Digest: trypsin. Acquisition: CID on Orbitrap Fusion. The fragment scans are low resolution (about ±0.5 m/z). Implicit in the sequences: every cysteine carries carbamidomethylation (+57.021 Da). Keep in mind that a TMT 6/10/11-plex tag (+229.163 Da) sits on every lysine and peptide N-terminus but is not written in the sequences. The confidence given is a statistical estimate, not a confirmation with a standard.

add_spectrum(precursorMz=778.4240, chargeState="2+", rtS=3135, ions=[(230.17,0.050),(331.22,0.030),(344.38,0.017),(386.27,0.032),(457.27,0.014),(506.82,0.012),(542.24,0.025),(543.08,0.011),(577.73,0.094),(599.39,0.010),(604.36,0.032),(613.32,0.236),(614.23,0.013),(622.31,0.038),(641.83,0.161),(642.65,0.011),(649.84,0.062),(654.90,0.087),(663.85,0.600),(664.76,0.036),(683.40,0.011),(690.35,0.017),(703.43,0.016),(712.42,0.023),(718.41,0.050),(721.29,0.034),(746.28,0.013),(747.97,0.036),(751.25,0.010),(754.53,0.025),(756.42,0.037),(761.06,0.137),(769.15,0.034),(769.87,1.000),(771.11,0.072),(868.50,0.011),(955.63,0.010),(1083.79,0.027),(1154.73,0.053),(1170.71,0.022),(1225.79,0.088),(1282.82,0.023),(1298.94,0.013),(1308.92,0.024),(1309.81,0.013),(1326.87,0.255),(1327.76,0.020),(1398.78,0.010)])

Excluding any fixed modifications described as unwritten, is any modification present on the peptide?
Modifications to report: none.

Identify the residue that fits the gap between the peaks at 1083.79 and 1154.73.
With a residue mass of 71.04, alanine (A) matches the gap of 70.94.

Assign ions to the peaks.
{"230.17": "y2 +PN", "331.22": "y3 +T", "1170.71": "y14", "386.27": "b1 +R", "754.53": "b5", "955.63": "b8 +GGS", "1083.79": "b10 +GA", "1154.73": "b11 +A", "577.73": "b11++", "1225.79": "b12 +A", "613.32": "b12++", "1326.87": "b13 +T", "663.85": "b13++", "712.42": "b14++ +P", "1308.92": "b13-H2O", "654.90": "b13-H2O++", "769.87": "p-H2O++", "1327.76": "b13 iso1"}

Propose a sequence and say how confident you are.
RPSIAGGSGAAATPN (0.99)

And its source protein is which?
Root hair defective 3 GTP-binding protein (RHD3) (PAPYR_8144, A0ABQ8UCS2), residues 220 to 234.

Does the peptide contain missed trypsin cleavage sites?
The peptide contains none.

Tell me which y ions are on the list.
y2, y3 and y14.